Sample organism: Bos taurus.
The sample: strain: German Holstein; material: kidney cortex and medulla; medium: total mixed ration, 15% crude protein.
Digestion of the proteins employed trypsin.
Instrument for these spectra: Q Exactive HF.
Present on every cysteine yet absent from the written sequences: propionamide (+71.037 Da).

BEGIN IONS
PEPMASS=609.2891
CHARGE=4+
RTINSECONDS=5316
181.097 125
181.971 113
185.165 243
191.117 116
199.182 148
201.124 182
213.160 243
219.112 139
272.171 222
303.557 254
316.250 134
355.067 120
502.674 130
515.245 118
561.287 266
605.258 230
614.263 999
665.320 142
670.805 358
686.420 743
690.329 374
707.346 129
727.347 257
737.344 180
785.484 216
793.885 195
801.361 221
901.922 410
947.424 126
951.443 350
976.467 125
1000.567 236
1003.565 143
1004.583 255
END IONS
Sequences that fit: {"SGTTWVSEILDLIYQEGDLEK with a calcium ion in place of two protons (+37.947 Da); the site is not settled": 0.40}
Matched peaks: 901.922 is y15^2, 690.329 is y6, 561.287 is y5, 801.361 is y7-NH3, 793.885 is y13^2, 737.344 is y12^2